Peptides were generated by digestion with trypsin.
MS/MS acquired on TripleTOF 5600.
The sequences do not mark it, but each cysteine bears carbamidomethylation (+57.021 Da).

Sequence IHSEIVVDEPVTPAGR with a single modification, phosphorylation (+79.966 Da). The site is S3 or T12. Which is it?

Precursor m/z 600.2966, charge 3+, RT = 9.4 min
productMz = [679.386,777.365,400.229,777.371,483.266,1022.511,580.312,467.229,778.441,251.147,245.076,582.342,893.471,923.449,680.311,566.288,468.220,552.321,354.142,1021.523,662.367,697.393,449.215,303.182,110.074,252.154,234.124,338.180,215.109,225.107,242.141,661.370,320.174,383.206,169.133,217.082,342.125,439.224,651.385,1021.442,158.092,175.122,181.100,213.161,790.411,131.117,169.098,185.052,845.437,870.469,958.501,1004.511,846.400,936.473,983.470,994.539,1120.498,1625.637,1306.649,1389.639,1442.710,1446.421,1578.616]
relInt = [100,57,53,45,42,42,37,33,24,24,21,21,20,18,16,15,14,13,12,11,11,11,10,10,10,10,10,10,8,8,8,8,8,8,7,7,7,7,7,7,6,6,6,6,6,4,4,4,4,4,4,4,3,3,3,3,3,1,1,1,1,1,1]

The modification is on T12: IHSEIVVDEPVT[Phospho]PAGR. ion(s): b4 at 467.229, b5 at 580.312 and y7 at 777.365 | fits: T12 | does not fit: S3.

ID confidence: 99%
Peak assignments: 175.122 [y1]; 303.182 [y3]; 400.229 [y4]; 680.311 [y6]; 777.365 [y7]; 1021.442 [y9]; 1120.498 [y10]; 251.147 [b2]; 338.180 [b3]; 467.229 [b4]; 580.312 [b5]; 679.386 [b6]; 778.441 [b7]; 893.471 [b8]; 1022.511 [b9]; 158.092 [y1-NH3]; 383.206 [y4-NH3]; 483.266 [y5-H3PO4]; 242.141 [y5-H3PO4++]; 582.342 [y6-H3PO4]; 923.449 [y9-H3PO4]; 320.174 [b3-H2O]; 449.215 [b4-H2O]; 225.107 [b4-H2O++]; 661.370 [b6-H2O]; 1004.511 [b9-H2O]; 651.385 [a6]; 169.098 [internal-PA]; 213.161 [internal-IV]; 217.082 [internal-SE]; 245.076 [internal-DE]; 354.142 [internal-HSE]